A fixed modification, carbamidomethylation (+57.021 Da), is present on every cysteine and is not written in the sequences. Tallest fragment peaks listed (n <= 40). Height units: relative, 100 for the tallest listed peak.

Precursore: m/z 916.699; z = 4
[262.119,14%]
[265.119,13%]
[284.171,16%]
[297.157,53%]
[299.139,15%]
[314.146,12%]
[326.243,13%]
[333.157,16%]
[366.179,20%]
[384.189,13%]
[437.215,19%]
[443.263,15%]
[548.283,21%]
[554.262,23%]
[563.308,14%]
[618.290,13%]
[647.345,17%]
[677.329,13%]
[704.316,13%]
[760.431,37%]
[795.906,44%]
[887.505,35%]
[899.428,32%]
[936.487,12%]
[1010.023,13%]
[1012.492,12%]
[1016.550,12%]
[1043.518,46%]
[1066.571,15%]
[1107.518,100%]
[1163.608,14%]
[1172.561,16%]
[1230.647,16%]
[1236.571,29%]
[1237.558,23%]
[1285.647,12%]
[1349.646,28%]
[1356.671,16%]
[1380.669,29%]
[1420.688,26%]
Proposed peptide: ILVESFAPAQSAYYTAAFNAQALEPSM(ox)VETYHK - 90%
Modified residues: oxidation on M27; Molecular formula: C167H247N39O52S; Monoisotopic mass: 3662.7603 Da; Share of listed intensity explained: 54%; Bond coverage: 9 of 32; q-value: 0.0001; Protein match: Glutathione S-transferase omega 1 (692819, Q2F689); Location: 110-142; Species: Bombyx mori; Neutral mass: 3662.767 Da
Fragment matches: 284.171 [y2] | 297.157 [internal PAQ] | 314.146 [internal NAQ] | 326.243 [b3] | 333.157 [internal AFN] | 384.189 [internal PAQS] | 548.283 [y4] | 554.262 [y9^2] | 618.290 [internal PAQSAY] | 677.329 [y5] | 760.431 [b7] | 1043.518 [y9-CH4SO] | 1107.518 [y9] | 1172.561 [y10-CH4SO] | 1236.571 [y10] | 1285.647 [y11-CH4SO] | 1349.646 [y11] | 1420.688 [y12]
Probably co-isolated: IEPIGCFEPYPEILR, 2+, precursor 916.97. Ions: 887.505 [y7] | 1016.550 [y8] | 1163.608 [y9] | 1380.669 [y11]

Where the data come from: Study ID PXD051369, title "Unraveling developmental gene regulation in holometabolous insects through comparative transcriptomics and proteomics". Species: Bombyx mori. For digestion, trypsin was used. Instrument: Orbitrap Exploris 480, HCD.